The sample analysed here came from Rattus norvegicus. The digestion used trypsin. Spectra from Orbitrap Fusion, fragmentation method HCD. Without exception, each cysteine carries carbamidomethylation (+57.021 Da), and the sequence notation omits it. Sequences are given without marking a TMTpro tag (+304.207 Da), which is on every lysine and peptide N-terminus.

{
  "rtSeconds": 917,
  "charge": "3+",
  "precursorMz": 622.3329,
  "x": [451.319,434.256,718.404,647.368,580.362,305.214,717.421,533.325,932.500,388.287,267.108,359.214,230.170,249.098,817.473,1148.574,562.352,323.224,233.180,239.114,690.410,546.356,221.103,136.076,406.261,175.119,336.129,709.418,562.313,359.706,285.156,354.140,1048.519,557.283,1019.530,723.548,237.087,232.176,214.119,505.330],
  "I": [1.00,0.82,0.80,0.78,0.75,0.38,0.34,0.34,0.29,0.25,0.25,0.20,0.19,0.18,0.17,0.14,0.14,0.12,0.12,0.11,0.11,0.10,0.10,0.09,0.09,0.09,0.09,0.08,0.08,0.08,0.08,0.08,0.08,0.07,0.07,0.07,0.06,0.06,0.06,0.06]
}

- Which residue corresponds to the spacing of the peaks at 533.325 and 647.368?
  Gap of 114.043 observed, consistent with residue mass 114.043 for asparagine (N).

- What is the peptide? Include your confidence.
  EVNAVDSEHEK
Estimated confidence: high, 99%
Competing matches: none in contention

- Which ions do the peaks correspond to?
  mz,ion
214.119,int VN
239.114,int EH-CO
249.098,int EH-H2O
267.108,int EH
285.156,int VNA
305.214,cleaved tag
336.129,int SEH-H2O
354.140,int SEH
359.214,y3^2
406.261,a1
434.256,b1
451.319,y1
505.330,a2
533.325,b2
562.352,y2-H2O
580.362,y2
647.368,b3
690.410,a4
717.421,y3
718.404,b4
817.473,b5
932.500,b6
1019.530,b7
1048.519,y6
1148.574,b8